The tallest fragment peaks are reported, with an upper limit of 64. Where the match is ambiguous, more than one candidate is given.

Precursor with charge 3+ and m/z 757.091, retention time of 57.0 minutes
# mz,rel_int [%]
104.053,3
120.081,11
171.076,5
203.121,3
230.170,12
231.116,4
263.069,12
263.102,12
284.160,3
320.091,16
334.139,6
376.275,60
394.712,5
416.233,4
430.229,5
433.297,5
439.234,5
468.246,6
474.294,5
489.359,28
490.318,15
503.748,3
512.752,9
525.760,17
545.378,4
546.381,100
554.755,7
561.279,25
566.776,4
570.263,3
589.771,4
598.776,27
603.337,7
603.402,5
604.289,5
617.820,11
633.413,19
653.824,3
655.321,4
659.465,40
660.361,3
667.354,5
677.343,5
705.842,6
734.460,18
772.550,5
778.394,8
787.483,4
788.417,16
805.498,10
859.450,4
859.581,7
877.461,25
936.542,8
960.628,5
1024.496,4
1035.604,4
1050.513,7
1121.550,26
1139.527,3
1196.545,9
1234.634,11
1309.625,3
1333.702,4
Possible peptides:
1. [TMT6plex]-LMEGQFDAIVMATSGLK[TMT6plex] (90%)
Formula: C95[13C]8H171N21[15N]2O29S2
Calculated monoisotopic mass: 2268.2264 Da
Backbone bonds with an ion: 14 of 16
Protein: Porphobilinogen deaminase (hemC, A0A6P1ZGP4)
Protein positions: 157-173
Organism: Oceanidesulfovibrio marinus
Measured neutral mass: 2268.251 Da
Order taken from the database: L1-M2, F6-D7
Peak labels: 104.053 [imm. M]; 120.081 [imm. F]; 203.121 [internal VM-28]; 230.170 [cleaved tag]; 231.116 [internal VM]; 263.102 [internal FD]; 334.139 [internal FDA]; 376.275 [y1]; 474.294 [b2]; 489.359 [y2]; 546.381 [y3]; 603.337 [b3]; 633.413 [y4]; 660.361 [b4]; 734.460 [y5]; 787.483 [y6-18]; 788.417 [b5]; 805.498 [y6]; 936.542 [y7]; 1035.604 [y8]; 1050.513 [b7]; 1121.550 [b8]; 1234.634 [b9]; 1333.702 [b10]
Further peaks fit a co-eluting peptide: [TMT6plex]-ADFNTVM[Oxidation]DGLTSILGIK[TMT6plex] [z=3] - 416.233 [b2]; 659.465 [y4]; 677.343 [b4]; 772.550 [y5]; 778.394 [b5]; 859.581 [y6]; 877.461 [b6]; 960.628 [y7]; 1024.496 [b7]; 1139.527 [b8]; 1196.545 [b9]; 1309.625 [b10]

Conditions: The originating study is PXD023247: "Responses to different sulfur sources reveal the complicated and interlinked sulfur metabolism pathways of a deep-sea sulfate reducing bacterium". The sample is from Oceanidesulfovibrio marinus. Recorded for this sample: run type: fraction series; strain: CS1; material: cells. Digestion: trypsin. Instrument: Q Exactive Plus, HCD.